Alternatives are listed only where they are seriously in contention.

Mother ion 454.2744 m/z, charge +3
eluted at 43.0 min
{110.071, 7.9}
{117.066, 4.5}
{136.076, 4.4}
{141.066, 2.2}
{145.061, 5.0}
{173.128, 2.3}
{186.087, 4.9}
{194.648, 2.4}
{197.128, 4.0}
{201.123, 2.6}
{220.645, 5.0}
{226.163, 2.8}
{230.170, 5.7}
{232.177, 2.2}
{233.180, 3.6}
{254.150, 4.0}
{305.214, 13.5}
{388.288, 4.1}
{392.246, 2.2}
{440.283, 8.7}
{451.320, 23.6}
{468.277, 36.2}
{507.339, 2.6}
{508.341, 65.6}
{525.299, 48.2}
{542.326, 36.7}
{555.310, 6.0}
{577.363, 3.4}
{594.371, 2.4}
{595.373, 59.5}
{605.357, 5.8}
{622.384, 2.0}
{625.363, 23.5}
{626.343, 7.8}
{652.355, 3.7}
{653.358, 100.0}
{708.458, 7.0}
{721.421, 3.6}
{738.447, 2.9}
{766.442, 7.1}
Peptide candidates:
1) [TMTpro]-YGQLSGK[TMTpro] (0.99)
Modified residues: a TMTpro tag on the N-terminus and a TMTpro tag on K7
Calculated mass: 1359.8007 Da
Bond coverage: 6 of 6
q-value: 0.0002
Source protein: Programmed cell death 5 (Pdcd5, A0ABK0M823)
Position in protein: 91-97
Precursor neutral mass: 1359.801 Da
Fragment ions: int SG-CO at 117.066, immonium Y at 136.076, int SG at 145.061, int LS-CO at 173.128, int GQ at 186.087, int LS at 201.123, y1(2+) at 226.163, intact tag at 305.214, a1 at 440.283, y1 at 451.320, b1 at 468.277, y2 at 508.341, b2 at 525.299, y3-H2O at 577.363, y3 at 595.373, a3 at 625.363, b3 at 653.358, y4 at 708.458, a4 at 738.447, b4 at 766.442

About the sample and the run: The sample was taken from Rattus norvegicus. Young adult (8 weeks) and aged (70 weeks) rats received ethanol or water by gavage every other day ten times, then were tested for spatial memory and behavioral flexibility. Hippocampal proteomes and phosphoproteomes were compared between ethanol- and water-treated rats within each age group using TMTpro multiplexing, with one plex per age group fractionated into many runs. Sample details: material: hippocampus; time: aged (70 weeks old at start); tmt mix: ethanol gavage and water gavage rats; fraction: 11. Proteolysis: trypsin. Instrument = Q Exactive HF.